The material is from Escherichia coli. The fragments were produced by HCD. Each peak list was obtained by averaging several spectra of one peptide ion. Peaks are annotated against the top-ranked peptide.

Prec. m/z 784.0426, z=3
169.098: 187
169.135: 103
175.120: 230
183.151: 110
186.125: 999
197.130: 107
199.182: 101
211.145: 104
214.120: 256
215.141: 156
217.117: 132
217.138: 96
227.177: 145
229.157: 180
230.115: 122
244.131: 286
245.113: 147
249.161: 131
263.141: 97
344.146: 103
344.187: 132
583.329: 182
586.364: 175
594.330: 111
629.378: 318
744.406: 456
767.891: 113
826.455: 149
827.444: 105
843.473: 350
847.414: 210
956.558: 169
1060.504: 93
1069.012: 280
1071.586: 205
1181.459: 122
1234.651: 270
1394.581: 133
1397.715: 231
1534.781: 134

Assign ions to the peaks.
y1 175.120 | y5 629.378 | y6 744.406 | y7 843.473 | y8 956.558 | y9 1071.586 | y10 1234.651 | y11 1397.715 | y12 1534.781 | y12++ 767.891 | y17++ 1069.012 | b2 214.120 | b11 1394.581 | y7-NH3 826.455 | y17-NH3++ 1060.504 | a2 186.125 | DDL internal 344.146

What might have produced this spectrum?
{"NVDDLMQHYYDIVDNLNLR": 0.99}

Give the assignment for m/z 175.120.
The peak at m/z 175.120 is assigned to y1, which represents the last residue (R), charge 1+.